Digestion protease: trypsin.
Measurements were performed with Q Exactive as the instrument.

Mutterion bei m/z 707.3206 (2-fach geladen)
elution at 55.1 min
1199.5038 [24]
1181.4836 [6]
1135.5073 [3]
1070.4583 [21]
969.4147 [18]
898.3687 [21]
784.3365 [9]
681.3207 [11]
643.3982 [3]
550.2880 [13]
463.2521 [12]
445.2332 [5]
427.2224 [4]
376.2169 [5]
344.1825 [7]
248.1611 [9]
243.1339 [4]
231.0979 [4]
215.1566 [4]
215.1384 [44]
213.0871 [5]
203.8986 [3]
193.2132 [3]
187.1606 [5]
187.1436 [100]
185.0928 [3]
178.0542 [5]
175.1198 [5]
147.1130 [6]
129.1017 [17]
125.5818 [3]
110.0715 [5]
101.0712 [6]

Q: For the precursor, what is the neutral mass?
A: Subtract 1.00728 from the m/z and multiply the result by 2: 1412.627 Da.

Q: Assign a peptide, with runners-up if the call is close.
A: TLETANCMSSQTK, probability 0.99

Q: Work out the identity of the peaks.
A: 187.1436 [a2]; 215.1384 [b2]; 1199.5038 [y11]; 1070.4583 [y10]; 898.3687 [y8]; 969.4147 [y9]; 129.1017 [y1-18]; 550.2880 [y5]; 463.2521 [y4]; 681.3207 [y6]; 248.1611 [y2]; 784.3365 [y7]; 344.1825 [b3]; 147.1130 [y1]; 1181.4836 [y11-18]; 101.0712 [immonium Q]; 445.2332 [b4]; 376.2169 [y3]; 213.0871 [int. ET-18]; 243.1339 [int. LE]; 231.0979 [int. ET]; 427.2224 [b4-18]